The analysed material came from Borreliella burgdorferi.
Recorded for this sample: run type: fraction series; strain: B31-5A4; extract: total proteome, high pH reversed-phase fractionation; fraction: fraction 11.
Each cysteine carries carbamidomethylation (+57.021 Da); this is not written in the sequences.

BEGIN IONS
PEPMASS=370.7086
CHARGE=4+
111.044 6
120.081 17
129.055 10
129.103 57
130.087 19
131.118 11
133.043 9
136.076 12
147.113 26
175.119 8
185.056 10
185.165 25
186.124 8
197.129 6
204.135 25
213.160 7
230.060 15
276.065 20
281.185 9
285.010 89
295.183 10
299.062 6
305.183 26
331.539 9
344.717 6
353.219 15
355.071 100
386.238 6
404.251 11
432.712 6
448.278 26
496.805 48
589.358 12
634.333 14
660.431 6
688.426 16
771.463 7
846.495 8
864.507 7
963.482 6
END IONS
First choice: VLCDPHRVVVTGK, 99%
Formula: C64H110N20O18S
Error: +1.7 ppm
Share of listed intensity explained: 47%
Cleavages seen: 7 of 12
Measured neutral mass: 1478.805 Da
Assigned peaks:
y1 +K	147.113
y2 +G	204.135
y3 +T	305.183
y4 +V	404.251
y8^2	448.278
y9^2 +P	496.805
y9^3	331.539
y11^2 +CD	634.333
b2 +VL	213.160
y1-H2O	129.103
y1-NH3	130.087
y2-H2O	186.124
y4-H2O	386.238
a2	185.165
int PHRVV	589.358
int PHRVVV	688.426
immonium C(cam)	133.043